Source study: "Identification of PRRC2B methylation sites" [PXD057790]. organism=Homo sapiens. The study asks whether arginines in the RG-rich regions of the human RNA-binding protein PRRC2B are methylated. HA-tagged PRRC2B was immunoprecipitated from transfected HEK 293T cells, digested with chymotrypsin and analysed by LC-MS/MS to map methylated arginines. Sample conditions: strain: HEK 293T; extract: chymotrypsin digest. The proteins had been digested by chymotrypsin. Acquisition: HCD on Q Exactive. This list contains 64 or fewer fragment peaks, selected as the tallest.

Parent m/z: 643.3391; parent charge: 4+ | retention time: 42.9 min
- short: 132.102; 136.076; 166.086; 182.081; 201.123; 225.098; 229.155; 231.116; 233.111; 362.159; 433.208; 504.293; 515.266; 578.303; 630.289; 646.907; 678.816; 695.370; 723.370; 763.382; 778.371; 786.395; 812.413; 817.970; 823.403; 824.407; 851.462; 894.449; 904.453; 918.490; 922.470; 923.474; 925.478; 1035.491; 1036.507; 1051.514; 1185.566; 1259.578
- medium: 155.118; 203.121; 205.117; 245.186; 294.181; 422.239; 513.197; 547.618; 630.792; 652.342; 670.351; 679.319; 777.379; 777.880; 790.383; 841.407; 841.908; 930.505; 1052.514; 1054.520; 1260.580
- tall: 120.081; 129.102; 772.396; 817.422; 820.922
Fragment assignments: 120.081 b2-H2O++ | 166.086 y1 | 433.208 internal-PTSF | 515.266 y13+++ | 547.618 y14+++ | 578.303 y4 | 652.342 b7-H2O | 670.351 b7 | 772.396 y13++ | 790.383 y6 | 812.413 y14-NH3++ | 817.422 b8 | 820.922 y14++ | 930.505 b9
Possible identities:
1. KQGAPTSFLPPEASQLKPDRQQF - 0.90
Modified residues: none; Elemental formula: C115H180N32O35; Monoisotopic mass: 2569.3289 Da; Precursor mass error: -0.6 ppm; Bond coverage: 7 of 22; From protein: Heterogeneous nuclear ribonucleoprotein U-like protein 1 (HNRNPUL1, Q9BUJ2); Location: 146-168; Neutral mass: 2569.327 Da